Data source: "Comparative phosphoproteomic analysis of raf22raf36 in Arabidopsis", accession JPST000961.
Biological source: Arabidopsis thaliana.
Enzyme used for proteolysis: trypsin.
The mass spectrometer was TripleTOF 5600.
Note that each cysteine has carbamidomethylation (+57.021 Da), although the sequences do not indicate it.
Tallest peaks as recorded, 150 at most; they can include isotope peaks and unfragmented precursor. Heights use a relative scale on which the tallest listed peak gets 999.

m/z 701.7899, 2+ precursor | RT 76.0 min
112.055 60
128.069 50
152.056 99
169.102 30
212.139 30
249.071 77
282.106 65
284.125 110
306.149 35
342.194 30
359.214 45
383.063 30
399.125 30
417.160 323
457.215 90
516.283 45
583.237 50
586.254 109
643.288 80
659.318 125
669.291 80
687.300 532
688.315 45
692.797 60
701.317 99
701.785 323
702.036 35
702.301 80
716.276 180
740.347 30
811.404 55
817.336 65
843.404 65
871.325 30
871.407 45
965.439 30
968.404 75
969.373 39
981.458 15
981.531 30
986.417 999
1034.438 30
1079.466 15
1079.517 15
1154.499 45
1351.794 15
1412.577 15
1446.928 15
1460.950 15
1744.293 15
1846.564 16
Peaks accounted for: 986.417 is b9+; 687.300 is b6+; 417.160 is y4+; 701.785 is parent++; 716.276 is y7+; 284.125 is int. DPA; 586.254 is b5+; 457.215 is b4+; 669.291 is b6-H2O+; 249.071 is y2+; 968.404 is b9-H2O+; 817.336 is y8+; 692.797 is parent-H2O++; 583.237 is int. PSDPAD; 871.407 is b8+; 1154.499 is b11+; 969.373 is b9-NH3+; 342.194 is b3+
Candidates:
- RNADETPSDPADD, very high
Mods: none
Elemental formula: C54H83N17O27
Mass error: +0.6 ppm
Matched intensity: 70%
Bonds covered: 7 of 12
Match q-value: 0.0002
Precursor neutral mass: 1401.565 Da